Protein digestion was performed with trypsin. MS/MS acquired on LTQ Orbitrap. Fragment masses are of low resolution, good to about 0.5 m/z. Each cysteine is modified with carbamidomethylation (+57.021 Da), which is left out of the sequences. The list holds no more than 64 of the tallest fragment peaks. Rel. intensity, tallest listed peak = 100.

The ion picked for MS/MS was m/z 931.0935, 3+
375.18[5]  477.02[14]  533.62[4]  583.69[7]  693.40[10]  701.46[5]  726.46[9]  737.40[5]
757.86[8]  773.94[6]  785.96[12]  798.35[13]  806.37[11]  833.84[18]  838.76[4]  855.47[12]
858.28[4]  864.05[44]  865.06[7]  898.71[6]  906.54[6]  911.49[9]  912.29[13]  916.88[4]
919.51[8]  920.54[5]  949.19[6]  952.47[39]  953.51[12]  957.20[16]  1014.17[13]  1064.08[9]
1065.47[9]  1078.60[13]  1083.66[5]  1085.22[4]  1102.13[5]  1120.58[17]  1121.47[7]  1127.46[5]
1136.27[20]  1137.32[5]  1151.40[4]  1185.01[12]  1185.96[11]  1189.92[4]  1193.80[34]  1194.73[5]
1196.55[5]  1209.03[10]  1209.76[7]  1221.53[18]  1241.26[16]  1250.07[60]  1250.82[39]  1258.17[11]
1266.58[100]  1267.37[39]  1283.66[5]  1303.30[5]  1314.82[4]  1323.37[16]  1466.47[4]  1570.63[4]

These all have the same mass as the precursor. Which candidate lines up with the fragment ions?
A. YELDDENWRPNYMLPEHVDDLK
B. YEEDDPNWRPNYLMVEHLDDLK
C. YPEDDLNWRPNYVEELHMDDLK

Option A: YELDDENWRPNYMLPEHVDDLK. The number of matched b and y ions is 27 for A, 9 for B and 8 for C.

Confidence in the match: 99%
Peak labels: 375.18 [y(3)], 726.46 [y(6)], 855.47 [y(7)], 952.47 [y(8)], 477.02 [y(8)^2+], 1196.55 [y(10)], 1570.63 [y(13)], 785.96 [y(13)^2+], 957.20 [y(15)^2+], 1014.17 [y(16)^2+], 1078.60 [y(17)^2+], 1136.27 [y(18)^2+], 757.86 [y(18)^3+], 1193.80 [y(19)^2+], 1250.07 [y(20)^2+], 833.84 [y(20)^3+], 1221.53 [b(9)], 798.35 [b(12)^2+], 1102.13 [b(17)^2+], 1151.40 [b(18)^2+], 1209.03 [b(19)^2+], 806.37 [b(19)^3+], 1266.58 [b(20)^2+], 1323.37 [b(21)^2+], 1241.26 [y(20)-18^2+], 911.49 [b(14)-18^2+], 864.05 [y(14)^2+ or b(13)^2+], 1065.47 [y(9) or b(8)], 1185.01 [y(19)-17^2+ or y(19)-18^2+], 953.51 [y(8) M+1]